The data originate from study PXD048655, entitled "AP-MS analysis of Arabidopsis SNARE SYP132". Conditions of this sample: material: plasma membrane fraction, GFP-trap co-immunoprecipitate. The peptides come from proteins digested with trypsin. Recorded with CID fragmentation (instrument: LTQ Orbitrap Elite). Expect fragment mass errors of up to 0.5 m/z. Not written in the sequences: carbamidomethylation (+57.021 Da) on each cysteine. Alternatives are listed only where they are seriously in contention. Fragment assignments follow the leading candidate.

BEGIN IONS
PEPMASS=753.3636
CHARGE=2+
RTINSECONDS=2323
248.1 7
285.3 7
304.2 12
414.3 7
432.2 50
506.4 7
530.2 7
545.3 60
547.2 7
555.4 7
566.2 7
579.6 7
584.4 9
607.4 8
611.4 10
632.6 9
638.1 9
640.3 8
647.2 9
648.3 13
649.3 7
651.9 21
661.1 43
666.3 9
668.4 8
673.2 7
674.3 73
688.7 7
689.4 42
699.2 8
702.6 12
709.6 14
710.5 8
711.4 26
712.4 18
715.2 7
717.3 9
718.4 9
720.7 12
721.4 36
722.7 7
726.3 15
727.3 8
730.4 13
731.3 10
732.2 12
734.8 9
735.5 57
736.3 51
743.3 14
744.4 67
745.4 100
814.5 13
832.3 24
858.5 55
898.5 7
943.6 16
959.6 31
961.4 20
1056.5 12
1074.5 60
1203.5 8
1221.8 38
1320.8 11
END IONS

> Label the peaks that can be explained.
304.2 -> y2+, 545.3 -> y4+, 674.3 -> y5+, 745.4 -> y6+, 858.5 -> y7+, 959.6 -> y8+, 1074.5 -> y9+, 611.4 -> y10++, 1320.8 -> y11+, 661.1 -> y11++, 285.3 -> b3+, 547.2 -> b5+, 648.3 -> b6+, 832.3 -> b8+, 961.4 -> b9+, 1203.5 -> y10-H2O+, 651.9 -> y11-H2O++, 530.2 -> b5-NH3+, 743.3 -> b7-H2O+, 814.5 -> b8-H2O+, 432.2 -> y3+ or b4+, 1056.5 -> b10-H2O+ or y9-H2O+, 744.4 -> precursor-H2O++, 649.3 -> b6+ 13C

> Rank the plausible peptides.
GQVM(ox)DTLAEIQER (confidence 0.99)